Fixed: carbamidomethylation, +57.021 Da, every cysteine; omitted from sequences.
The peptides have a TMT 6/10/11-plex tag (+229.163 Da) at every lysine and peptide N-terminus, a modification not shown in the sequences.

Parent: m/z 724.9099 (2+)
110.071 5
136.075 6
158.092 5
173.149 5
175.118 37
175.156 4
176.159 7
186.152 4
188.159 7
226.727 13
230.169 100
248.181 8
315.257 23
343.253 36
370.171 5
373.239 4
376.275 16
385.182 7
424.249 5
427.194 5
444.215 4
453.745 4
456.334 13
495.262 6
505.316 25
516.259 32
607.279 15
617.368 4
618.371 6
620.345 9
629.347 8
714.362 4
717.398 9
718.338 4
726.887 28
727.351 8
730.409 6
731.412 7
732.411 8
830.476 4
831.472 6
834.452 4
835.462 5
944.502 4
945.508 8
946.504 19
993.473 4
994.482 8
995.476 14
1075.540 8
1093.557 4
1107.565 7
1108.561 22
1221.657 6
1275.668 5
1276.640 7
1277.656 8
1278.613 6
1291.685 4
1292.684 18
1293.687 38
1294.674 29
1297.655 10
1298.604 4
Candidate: IICNVDEK
Est. probability: 0.99
Mods: only the fixed ones
Molecular formula: C57[13C]8H111N13[15N]2O19S
Theoretical neutral mass: 1447.8110 Da
Mass error: -4.0 ppm
Intensity explained: 31%
Bonds covered: 6 of 7
Precursor neutral mass: 1447.805 Da
Order not fixed by the main ion series: C3-N4
Peak annotations: intact tag = 230.169; a1 = 315.257; b1 = 343.253; y1 = 376.275; b2 = 456.334; y2 = 505.316; y3 = 620.345; b4 = 730.409; b6 = 944.502; y6 = 993.473

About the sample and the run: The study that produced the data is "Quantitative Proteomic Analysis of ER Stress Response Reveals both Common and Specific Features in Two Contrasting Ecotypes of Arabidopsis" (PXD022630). Organism(s): Arabidopsis thaliana. Whole 9-day-old seedlings treated 12 h with 5 µg/mL tunicamycin or untreated; urea lysis, TCA precipitation, trypsin digestion, TMT labelling, high-pH reverse-phase fractionation, nanoLC-MS/MS on Q Exactive Plus. Sample details: material: whole seedlings. The proteins were cleaved with trypsin. Tandem mass spectra were obtained by HCD.